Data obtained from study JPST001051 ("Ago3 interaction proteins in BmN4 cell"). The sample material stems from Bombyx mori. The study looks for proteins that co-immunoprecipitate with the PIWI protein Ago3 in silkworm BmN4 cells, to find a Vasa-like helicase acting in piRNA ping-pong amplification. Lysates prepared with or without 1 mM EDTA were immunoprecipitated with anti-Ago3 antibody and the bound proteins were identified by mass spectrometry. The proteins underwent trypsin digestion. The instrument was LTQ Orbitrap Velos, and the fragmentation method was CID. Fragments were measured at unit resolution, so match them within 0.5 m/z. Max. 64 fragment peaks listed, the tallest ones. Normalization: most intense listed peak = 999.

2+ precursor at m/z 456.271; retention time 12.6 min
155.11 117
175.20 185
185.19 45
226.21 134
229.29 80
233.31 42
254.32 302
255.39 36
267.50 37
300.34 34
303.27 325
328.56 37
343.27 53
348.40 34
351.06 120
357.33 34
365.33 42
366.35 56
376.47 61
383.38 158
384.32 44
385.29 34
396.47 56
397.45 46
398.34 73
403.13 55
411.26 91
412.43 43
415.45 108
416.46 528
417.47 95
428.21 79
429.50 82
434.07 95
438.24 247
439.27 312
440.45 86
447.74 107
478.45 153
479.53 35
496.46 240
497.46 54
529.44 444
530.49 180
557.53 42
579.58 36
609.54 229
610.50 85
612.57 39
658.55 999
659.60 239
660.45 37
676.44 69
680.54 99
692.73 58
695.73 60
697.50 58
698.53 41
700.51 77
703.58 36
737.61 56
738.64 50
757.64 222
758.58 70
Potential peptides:
* GPVEILQR	0.99
Intensity explained: 64%
Bonds covered: 6 of 7
Protein match: Protein PAT1 homolog 1 (101739698, A0A8R1WN01)
Species: Bombyx mori
Observed mass: 910.527 Da
Order not shown by the fragments: G1-P2
Peak identities: 155.11 [b2] | 175.20 [y1] | 226.21 [a3] | 254.32 [b3] | 303.27 [y2] | 365.33 [b4-18] | 383.38 [b4] | 384.32 [b4 M+1] | 416.46 [y3] | 417.47 [y3 M+1] | 447.74 [prec-18(2+)] | 478.45 [b5-18] | 479.53 [b5-18 M+1] | 496.46 [b5] | 497.46 [b5 M+1] | 529.44 [y4] | 530.49 [y4 M+1] | 609.54 [b6] | 610.50 [b6 M+1] | 658.55 [y5] | 659.60 [y5 M+1] | 737.61 [b7] | 757.64 [y6] | 758.58 [y6 M+1]